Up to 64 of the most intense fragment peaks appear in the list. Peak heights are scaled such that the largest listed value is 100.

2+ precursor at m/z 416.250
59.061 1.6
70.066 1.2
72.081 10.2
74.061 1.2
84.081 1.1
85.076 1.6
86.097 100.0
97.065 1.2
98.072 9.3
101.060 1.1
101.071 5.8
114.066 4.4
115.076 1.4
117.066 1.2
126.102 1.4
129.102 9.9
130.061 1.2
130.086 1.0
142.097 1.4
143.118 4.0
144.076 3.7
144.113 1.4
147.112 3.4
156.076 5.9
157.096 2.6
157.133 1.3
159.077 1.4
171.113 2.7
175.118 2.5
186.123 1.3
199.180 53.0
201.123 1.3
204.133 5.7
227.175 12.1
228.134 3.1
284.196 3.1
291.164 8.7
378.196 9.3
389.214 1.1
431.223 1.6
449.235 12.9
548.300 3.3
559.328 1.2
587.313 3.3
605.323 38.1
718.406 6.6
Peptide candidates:
* LLGVASSGK: 99%
Modifications: none
Elemental formula: C36H66N10O12
Matched intensity: 85%
Protein: ACT domain-containing protein (CHLRE_18g749447v5, A0A2K3CNJ5)
Protein positions: 601-609
Order taken from the database: none
Peak assignments: 86.097: immonium L/I | 199.180: a2 | 605.323: y7 | 449.235: y5 | 227.175: b2 | 72.081: immonium V | 129.102: y1-H2O | 378.196: y4 | 291.164: y3 | 718.406: y8 | 204.133: y2 | 143.118: int(LG-CO) | 147.112: y1 | 587.313: y7-H2O | 548.300: y6 | 284.196: b3 | 228.134: int(GVA) | 171.113: int(LG) | 157.096: int(GV) | 431.223: y5-H2O | 159.077: int(AS) | 186.123: y2-H2O | 84.081: immonium K-NH3 | 130.086: y1-NH3

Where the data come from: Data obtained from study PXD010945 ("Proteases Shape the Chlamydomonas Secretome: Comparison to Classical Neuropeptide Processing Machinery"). This one is from Chlamydomonas reinhardtii. The proteins had been digested by trypsin. MS used: Orbitrap Fusion.